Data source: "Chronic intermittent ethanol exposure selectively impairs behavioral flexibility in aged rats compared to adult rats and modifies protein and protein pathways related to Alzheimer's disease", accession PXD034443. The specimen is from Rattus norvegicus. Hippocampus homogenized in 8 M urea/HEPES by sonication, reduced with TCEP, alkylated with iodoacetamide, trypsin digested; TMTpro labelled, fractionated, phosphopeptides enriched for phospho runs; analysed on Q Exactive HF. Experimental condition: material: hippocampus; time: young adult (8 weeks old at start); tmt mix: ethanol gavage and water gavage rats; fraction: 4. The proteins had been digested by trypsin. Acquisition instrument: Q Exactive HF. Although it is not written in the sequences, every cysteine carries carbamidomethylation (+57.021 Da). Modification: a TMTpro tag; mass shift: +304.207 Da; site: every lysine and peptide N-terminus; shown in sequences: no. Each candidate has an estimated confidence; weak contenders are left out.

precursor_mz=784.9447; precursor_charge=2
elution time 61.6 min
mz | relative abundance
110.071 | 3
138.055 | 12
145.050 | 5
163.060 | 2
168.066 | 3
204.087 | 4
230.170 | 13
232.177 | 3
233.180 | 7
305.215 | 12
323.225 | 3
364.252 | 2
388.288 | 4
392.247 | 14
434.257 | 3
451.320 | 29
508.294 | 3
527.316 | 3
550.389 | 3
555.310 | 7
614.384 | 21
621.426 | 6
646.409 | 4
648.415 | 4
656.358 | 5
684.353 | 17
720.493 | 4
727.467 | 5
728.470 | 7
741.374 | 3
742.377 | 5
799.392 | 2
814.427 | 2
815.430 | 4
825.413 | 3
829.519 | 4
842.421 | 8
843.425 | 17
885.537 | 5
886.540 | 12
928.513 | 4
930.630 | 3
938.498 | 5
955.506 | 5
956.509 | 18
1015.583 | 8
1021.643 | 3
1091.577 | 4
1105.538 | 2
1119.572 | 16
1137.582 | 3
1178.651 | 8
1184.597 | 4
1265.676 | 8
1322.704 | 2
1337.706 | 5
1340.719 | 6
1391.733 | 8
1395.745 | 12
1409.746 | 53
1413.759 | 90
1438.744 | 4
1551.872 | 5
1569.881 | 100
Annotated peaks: 305.22 -> tag ion; 364.25 -> a1; 392.25 -> b1; 451.32 -> y1; 527.32 -> a2; 555.31 -> b2; 614.38 -> y2; 656.36 -> a3; 684.35 -> b3; 727.47 -> y3; 741.37 -> b4; 814.43 -> a5; 842.42 -> b5; 885.54 -> y5; 955.51 -> b6
Hits:
#1 SYEGTLYK | 0.99
Theoretical neutral mass: 1567.8743 Da
Error: +0.3 ppm
Intensity explained: 21%
Backbone bonds with an ion: 7 of 7
Order not fixed by the main ion series: none